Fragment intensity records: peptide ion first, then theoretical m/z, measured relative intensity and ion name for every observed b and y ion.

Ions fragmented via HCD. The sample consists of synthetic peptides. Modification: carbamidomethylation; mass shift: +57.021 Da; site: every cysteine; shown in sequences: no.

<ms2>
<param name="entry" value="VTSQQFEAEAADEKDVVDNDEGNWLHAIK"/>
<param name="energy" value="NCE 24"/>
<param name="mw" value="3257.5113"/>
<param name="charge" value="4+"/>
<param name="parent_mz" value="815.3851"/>
<data>
<ion mz="147.11" intensity="10" annotation="y1"/>
<ion mz="201.12" intensity="59" annotation="b2"/>
<ion mz="260.20" intensity="5" annotation="y2"/>
<ion mz="331.23" intensity="9" annotation="y3"/>
<ion mz="416.21" intensity="9" annotation="b4"/>
<ion mz="441.25" intensity="2" annotation="y7++"/>
<ion mz="468.29" intensity="12" annotation="y4"/>
<ion mz="469.76" intensity="6" annotation="y8++"/>
<ion mz="534.29" intensity="9" annotation="y9++"/>
<ion mz="544.27" intensity="11" annotation="b5"/>
<ion mz="581.38" intensity="7" annotation="y5"/>
<ion mz="591.80" intensity="2" annotation="y10++"/>
<ion mz="618.31" intensity="1" annotation="y16+++"/>
<ion mz="648.82" intensity="7" annotation="y11++"/>
<ion mz="661.33" intensity="3" annotation="y17+++"/>
<ion mz="691.34" intensity="3" annotation="b6"/>
<ion mz="699.67" intensity="3" annotation="y18+++"/>
<ion mz="706.33" intensity="6" annotation="y12++"/>
<ion mz="723.35" intensity="3" annotation="y19+++"/>
<ion mz="747.03" intensity="7" annotation="y20+++"/>
<ion mz="755.87" intensity="3" annotation="y13++"/>
<ion mz="767.46" intensity="5" annotation="y6"/>
<ion mz="790.04" intensity="6" annotation="y21+++"/>
<ion mz="805.40" intensity="3" annotation="y14++"/>
<ion mz="813.72" intensity="17" annotation="y22+++"/>
<ion mz="820.38" intensity="2" annotation="b7"/>
<ion mz="825.37" intensity="2" annotation="b15++"/>
<ion mz="856.73" intensity="20" annotation="y23+++"/>
<ion mz="862.92" intensity="6" annotation="y15++"/>
<ion mz="874.90" intensity="3" annotation="b16++"/>
<ion mz="881.50" intensity="3" annotation="y7"/>
<ion mz="891.42" intensity="2" annotation="b8"/>
<ion mz="905.76" intensity="51" annotation="y24+++"/>
<ion mz="924.44" intensity="1" annotation="b17++"/>
<ion mz="926.96" intensity="2" annotation="y16++"/>
<ion mz="938.52" intensity="11" annotation="y8"/>
<ion mz="948.44" intensity="35" annotation="y25+++"/>
<ion mz="981.95" intensity="2" annotation="b18++"/>
<ion mz="991.13" intensity="8" annotation="y26+++"/>
<ion mz="991.48" intensity="16" annotation="y17++"/>
<ion mz="1020.14" intensity="57" annotation="y27+++"/>
<ion mz="1020.46" intensity="100" annotation="b9"/>
<ion mz="1049.00" intensity="8" annotation="y18++"/>
<ion mz="1053.82" intensity="15" annotation="y28+++"/>
<ion mz="1067.56" intensity="5" annotation="y9"/>
<ion mz="1084.52" intensity="6" annotation="y19++"/>
<ion mz="1096.48" intensity="1" annotation="b20++"/>
<ion mz="1120.03" intensity="9" annotation="y20++"/>
<ion mz="1182.59" intensity="1" annotation="y10"/>
<ion mz="1184.56" intensity="6" annotation="y21++"/>
<ion mz="1220.07" intensity="9" annotation="y22++"/>
<ion mz="1284.60" intensity="7" annotation="y23++"/>
<ion mz="1296.63" intensity="2" annotation="y11"/>
<ion mz="1358.13" intensity="6" annotation="y24++"/>
<ion mz="1411.66" intensity="3" annotation="y12"/>
<ion mz="1422.16" intensity="2" annotation="y25++"/>
</data>
</ms2>

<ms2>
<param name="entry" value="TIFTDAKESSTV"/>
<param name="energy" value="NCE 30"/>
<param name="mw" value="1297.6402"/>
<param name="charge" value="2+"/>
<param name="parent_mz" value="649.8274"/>
<data>
<ion mz="118.09" intensity="10" annotation="y1"/>
<ion mz="215.14" intensity="99" annotation="b2"/>
<ion mz="219.13" intensity="14" annotation="y2"/>
<ion mz="362.21" intensity="14" annotation="b3"/>
<ion mz="463.26" intensity="3" annotation="b4"/>
<ion mz="542.76" intensity="4" annotation="y10++"/>
<ion mz="650.34" intensity="38" annotation="y6"/>
<ion mz="721.37" intensity="20" annotation="y7"/>
<ion mz="836.40" intensity="34" annotation="y8"/>
<ion mz="937.45" intensity="43" annotation="y9"/>
<ion mz="993.49" intensity="4" annotation="b9"/>
<ion mz="1084.52" intensity="100" annotation="y10"/>
</data>
</ms2>

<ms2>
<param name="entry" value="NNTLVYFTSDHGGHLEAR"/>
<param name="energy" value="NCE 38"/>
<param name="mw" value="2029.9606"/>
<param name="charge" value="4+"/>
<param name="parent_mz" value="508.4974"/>
<data>
<ion mz="175.12" intensity="29" annotation="y1"/>
<ion mz="188.10" intensity="5" annotation="y3++"/>
<ion mz="229.09" intensity="47" annotation="b2"/>
<ion mz="244.65" intensity="2" annotation="y4++"/>
<ion mz="246.16" intensity="84" annotation="y2"/>
<ion mz="292.82" intensity="5" annotation="y8+++"/>
<ion mz="313.17" intensity="4" annotation="y5++"/>
<ion mz="330.14" intensity="16" annotation="b3"/>
<ion mz="341.69" intensity="2" annotation="y6++"/>
<ion mz="360.17" intensity="3" annotation="y10+++"/>
<ion mz="370.20" intensity="13" annotation="y7++"/>
<ion mz="375.20" intensity="29" annotation="y3"/>
<ion mz="393.85" intensity="6" annotation="y11+++"/>
<ion mz="438.73" intensity="100" annotation="y8++"/>
<ion mz="442.88" intensity="3" annotation="y12+++"/>
<ion mz="443.22" intensity="7" annotation="b4"/>
<ion mz="488.28" intensity="30" annotation="y4"/>
<ion mz="496.24" intensity="21" annotation="y9++"/>
<ion mz="497.23" intensity="3" annotation="y13+++"/>
<ion mz="539.75" intensity="53" annotation="y10++"/>
<ion mz="542.29" intensity="1" annotation="b5"/>
<ion mz="590.28" intensity="86" annotation="y11++"/>
<ion mz="625.34" intensity="15" annotation="y5"/>
<ion mz="663.81" intensity="57" annotation="y12++"/>
<ion mz="682.36" intensity="30" annotation="y6"/>
<ion mz="739.38" intensity="98" annotation="y7"/>
<ion mz="745.34" intensity="31" annotation="y13++"/>
<ion mz="794.88" intensity="5" annotation="y14++"/>
<ion mz="876.44" intensity="33" annotation="y8"/>
<ion mz="991.47" intensity="10" annotation="y9"/>
<ion mz="1078.50" intensity="13" annotation="y10"/>
<ion mz="1179.55" intensity="11" annotation="y11"/>
<ion mz="1326.62" intensity="3" annotation="y12"/>
</data>
</ms2>

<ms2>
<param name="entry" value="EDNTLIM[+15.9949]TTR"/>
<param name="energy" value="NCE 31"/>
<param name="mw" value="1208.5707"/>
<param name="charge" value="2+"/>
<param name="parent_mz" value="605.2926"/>
<data>
<ion mz="175.12" intensity="8" annotation="y1"/>
<ion mz="245.08" intensity="10" annotation="b2"/>
<ion mz="276.17" intensity="8" annotation="y2"/>
<ion mz="319.17" intensity="3" annotation="y5++"/>
<ion mz="359.12" intensity="6" annotation="b3"/>
<ion mz="375.71" intensity="1" annotation="y6++"/>
<ion mz="377.21" intensity="24" annotation="y3"/>
<ion mz="460.17" intensity="8" annotation="b4"/>
<ion mz="524.25" intensity="61" annotation="y4"/>
<ion mz="573.25" intensity="3" annotation="b5"/>
<ion mz="637.33" intensity="100" annotation="y5"/>
<ion mz="750.42" intensity="44" annotation="y6"/>
<ion mz="851.47" intensity="16" annotation="y7"/>
<ion mz="965.51" intensity="10" annotation="y8"/>
<ion mz="1080.54" intensity="2" annotation="y9"/>
</data>
</ms2>

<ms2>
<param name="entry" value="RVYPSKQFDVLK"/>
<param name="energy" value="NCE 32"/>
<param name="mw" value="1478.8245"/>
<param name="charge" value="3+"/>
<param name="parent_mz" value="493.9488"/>
<data>
<ion mz="147.11" intensity="45" annotation="y1"/>
<ion mz="256.18" intensity="12" annotation="b2"/>
<ion mz="260.20" intensity="25" annotation="y2"/>
<ion mz="359.27" intensity="14" annotation="y3"/>
<ion mz="366.21" intensity="9" annotation="b6++"/>
<ion mz="419.24" intensity="100" annotation="b3"/>
<ion mz="430.24" intensity="17" annotation="b7++"/>
<ion mz="439.26" intensity="4" annotation="y7++"/>
<ion mz="474.29" intensity="12" annotation="y4"/>
<ion mz="503.78" intensity="10" annotation="b8++"/>
<ion mz="516.29" intensity="6" annotation="b4"/>
<ion mz="531.30" intensity="2" annotation="y9++"/>
<ion mz="561.29" intensity="35" annotation="b9++"/>
<ion mz="603.32" intensity="51" annotation="b5"/>
<ion mz="610.82" intensity="8" annotation="b10++"/>
<ion mz="612.83" intensity="2" annotation="y10++"/>
<ion mz="621.36" intensity="33" annotation="y5"/>
<ion mz="667.37" intensity="2" annotation="b11++"/>
<ion mz="731.42" intensity="48" annotation="b6"/>
<ion mz="749.42" intensity="27" annotation="y6"/>
<ion mz="859.48" intensity="6" annotation="b7"/>
<ion mz="877.51" intensity="7" annotation="y7"/>
<ion mz="964.55" intensity="5" annotation="y8"/>
</data>
</ms2>

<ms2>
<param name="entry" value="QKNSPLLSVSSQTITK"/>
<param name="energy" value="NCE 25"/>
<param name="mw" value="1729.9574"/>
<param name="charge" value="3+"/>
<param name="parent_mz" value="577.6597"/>
<data>
<ion mz="147.11" intensity="3" annotation="y1"/>
<ion mz="248.16" intensity="5" annotation="y2"/>
<ion mz="278.15" intensity="1" annotation="b5++"/>
<ion mz="334.69" intensity="8" annotation="b6++"/>
<ion mz="382.71" intensity="10" annotation="y7++"/>
<ion mz="391.23" intensity="14" annotation="b7++"/>
<ion mz="432.25" intensity="5" annotation="y8++"/>
<ion mz="434.75" intensity="14" annotation="b8++"/>
<ion mz="462.29" intensity="4" annotation="y4"/>
<ion mz="484.28" intensity="5" annotation="b9++"/>
<ion mz="527.80" intensity="5" annotation="b10++"/>
<ion mz="532.30" intensity="3" annotation="y10++"/>
<ion mz="590.35" intensity="6" annotation="y5"/>
<ion mz="668.37" intensity="11" annotation="b6"/>
<ion mz="677.38" intensity="26" annotation="y6"/>
<ion mz="764.41" intensity="100" annotation="y7"/>
<ion mz="781.46" intensity="8" annotation="b7"/>
<ion mz="863.48" intensity="18" annotation="y8"/>
<ion mz="868.49" intensity="6" annotation="b8"/>
<ion mz="950.52" intensity="40" annotation="y9"/>
<ion mz="1063.60" intensity="6" annotation="y10"/>
</data>
</ms2>

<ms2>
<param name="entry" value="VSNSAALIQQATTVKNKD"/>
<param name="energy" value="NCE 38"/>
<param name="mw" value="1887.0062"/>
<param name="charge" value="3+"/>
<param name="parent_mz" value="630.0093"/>
<data>
<ion mz="134.04" intensity="16" annotation="y1"/>
<ion mz="187.11" intensity="61" annotation="b2"/>
<ion mz="262.14" intensity="38" annotation="y2"/>
<ion mz="301.15" intensity="12" annotation="b3"/>
<ion mz="376.18" intensity="49" annotation="y3"/>
<ion mz="388.18" intensity="5" annotation="b4"/>
<ion mz="403.22" intensity="5" annotation="y7++"/>
<ion mz="438.74" intensity="6" annotation="y8++"/>
<ion mz="459.22" intensity="5" annotation="b5"/>
<ion mz="504.28" intensity="100" annotation="y4"/>
<ion mz="530.26" intensity="12" annotation="b6"/>
<ion mz="566.80" intensity="9" annotation="y10++"/>
<ion mz="603.35" intensity="39" annotation="y5"/>
<ion mz="623.34" intensity="19" annotation="y11++"/>
<ion mz="643.34" intensity="13" annotation="b7"/>
<ion mz="679.89" intensity="11" annotation="y12++"/>
<ion mz="704.39" intensity="31" annotation="y6"/>
<ion mz="715.40" intensity="9" annotation="y13++"/>
<ion mz="750.92" intensity="5" annotation="y14++"/>
<ion mz="805.44" intensity="49" annotation="y7"/>
<ion mz="876.48" intensity="55" annotation="y8"/>
<ion mz="1004.54" intensity="33" annotation="y9"/>
<ion mz="1132.60" intensity="43" annotation="y10"/>
<ion mz="1245.68" intensity="33" annotation="y11"/>
<ion mz="1358.76" intensity="8" annotation="y12"/>
<ion mz="1429.80" intensity="5" annotation="y13"/>
</data>
</ms2>

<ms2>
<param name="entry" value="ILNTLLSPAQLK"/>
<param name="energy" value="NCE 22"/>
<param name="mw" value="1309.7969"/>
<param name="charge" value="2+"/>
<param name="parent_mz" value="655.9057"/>
<data>
<ion mz="147.11" intensity="5" annotation="y1"/>
<ion mz="227.18" intensity="28" annotation="b2"/>
<ion mz="260.20" intensity="6" annotation="y2"/>
<ion mz="341.22" intensity="14" annotation="b3"/>
<ion mz="388.26" intensity="2" annotation="y3"/>
<ion mz="442.27" intensity="30" annotation="b4"/>
<ion mz="542.82" intensity="11" annotation="y10++"/>
<ion mz="555.35" intensity="46" annotation="b5"/>
<ion mz="556.35" intensity="38" annotation="y5"/>
<ion mz="643.38" intensity="71" annotation="y6"/>
<ion mz="668.43" intensity="16" annotation="b6"/>
<ion mz="755.47" intensity="4" annotation="b7"/>
<ion mz="756.46" intensity="100" annotation="y7"/>
<ion mz="869.55" intensity="19" annotation="y8"/>
<ion mz="970.59" intensity="11" annotation="y9"/>
<ion mz="1051.61" intensity="2" annotation="b10"/>
<ion mz="1084.64" intensity="23" annotation="y10"/>
<ion mz="1164.70" intensity="2" annotation="b11"/>
</data>
</ms2>

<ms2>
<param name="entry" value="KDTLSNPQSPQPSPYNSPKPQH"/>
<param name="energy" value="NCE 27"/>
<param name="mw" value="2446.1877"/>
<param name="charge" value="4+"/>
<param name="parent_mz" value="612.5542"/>
<data>
<ion mz="156.08" intensity="8" annotation="y1"/>
<ion mz="244.13" intensity="2" annotation="b2"/>
<ion mz="345.18" intensity="1" annotation="b3"/>
<ion mz="378.70" intensity="10" annotation="b7++"/>
<ion mz="381.19" intensity="6" annotation="y3"/>
<ion mz="417.88" intensity="9" annotation="y11+++"/>
<ion mz="442.73" intensity="8" annotation="b8++"/>
<ion mz="458.26" intensity="4" annotation="b4"/>
<ion mz="486.24" intensity="25" annotation="b9++"/>
<ion mz="492.91" intensity="58" annotation="y13+++"/>
<ion mz="521.92" intensity="10" annotation="y14+++"/>
<ion mz="534.27" intensity="25" annotation="y9++"/>
<ion mz="534.77" intensity="14" annotation="b10++"/>
<ion mz="545.29" intensity="4" annotation="b5"/>
<ion mz="577.78" intensity="6" annotation="y10++"/>
<ion mz="596.96" intensity="18" annotation="y16+++"/>
<ion mz="598.80" intensity="3" annotation="b11++"/>
<ion mz="606.34" intensity="4" annotation="y5"/>
<ion mz="626.31" intensity="100" annotation="y11++"/>
<ion mz="659.34" intensity="28" annotation="b6"/>
<ion mz="690.34" intensity="4" annotation="y12++"/>
<ion mz="690.84" intensity="2" annotation="b13++"/>
<ion mz="693.37" intensity="3" annotation="y6"/>
<ion mz="738.87" intensity="56" annotation="y13++"/>
<ion mz="739.37" intensity="41" annotation="b14++"/>
<ion mz="756.39" intensity="2" annotation="b7"/>
<ion mz="782.38" intensity="26" annotation="y14++"/>
<ion mz="807.41" intensity="2" annotation="y7"/>
<ion mz="884.45" intensity="9" annotation="b8"/>
<ion mz="971.48" intensity="19" annotation="b9"/>
<ion mz="1067.53" intensity="4" annotation="y9"/>
<ion mz="1068.53" intensity="2" annotation="b10"/>
<ion mz="1251.61" intensity="5" annotation="y11"/>
</data>
</ms2>

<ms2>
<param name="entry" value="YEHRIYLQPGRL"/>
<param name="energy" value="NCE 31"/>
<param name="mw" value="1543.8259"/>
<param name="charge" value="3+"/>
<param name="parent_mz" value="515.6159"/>
<data>
<ion mz="221.64" intensity="15" annotation="y4++"/>
<ion mz="293.11" intensity="10" annotation="b2"/>
<ion mz="293.64" intensity="6" annotation="b4++"/>
<ion mz="345.22" intensity="4" annotation="y3"/>
<ion mz="350.18" intensity="7" annotation="b5++"/>
<ion mz="430.17" intensity="3" annotation="b3"/>
<ion mz="431.71" intensity="22" annotation="b6++"/>
<ion mz="442.28" intensity="100" annotation="y4"/>
<ion mz="488.26" intensity="17" annotation="b7++"/>
<ion mz="552.29" intensity="16" annotation="b8++"/>
<ion mz="558.34" intensity="12" annotation="y9++"/>
<ion mz="570.34" intensity="29" annotation="y5"/>
<ion mz="586.27" intensity="6" annotation="b4"/>
<ion mz="626.87" intensity="68" annotation="y10++"/>
<ion mz="683.42" intensity="14" annotation="y6"/>
<ion mz="691.39" intensity="23" annotation="y11++"/>
<ion mz="699.36" intensity="7" annotation="b5"/>
<ion mz="846.48" intensity="4" annotation="y7"/>
<ion mz="862.42" intensity="9" annotation="b6"/>
<ion mz="975.50" intensity="11" annotation="b7"/>
<ion mz="1103.56" intensity="2" annotation="b8"/>
</data>
</ms2>

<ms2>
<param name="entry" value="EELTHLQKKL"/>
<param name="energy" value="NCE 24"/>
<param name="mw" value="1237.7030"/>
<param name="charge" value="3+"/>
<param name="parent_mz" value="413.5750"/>
<data>
<ion mz="132.10" intensity="2" annotation="y1"/>
<ion mz="259.09" intensity="3" annotation="b2"/>
<ion mz="260.20" intensity="4" annotation="y2"/>
<ion mz="315.22" intensity="4" annotation="y5++"/>
<ion mz="383.75" intensity="28" annotation="y6++"/>
<ion mz="388.29" intensity="3" annotation="y3"/>
<ion mz="434.27" intensity="100" annotation="y7++"/>
<ion mz="490.82" intensity="94" annotation="y8++"/>
<ion mz="516.35" intensity="3" annotation="y4"/>
<ion mz="554.31" intensity="25" annotation="b9++"/>
<ion mz="555.34" intensity="10" annotation="y9++"/>
<ion mz="629.43" intensity="6" annotation="y5"/>
<ion mz="766.49" intensity="1" annotation="y6"/>
</data>
</ms2>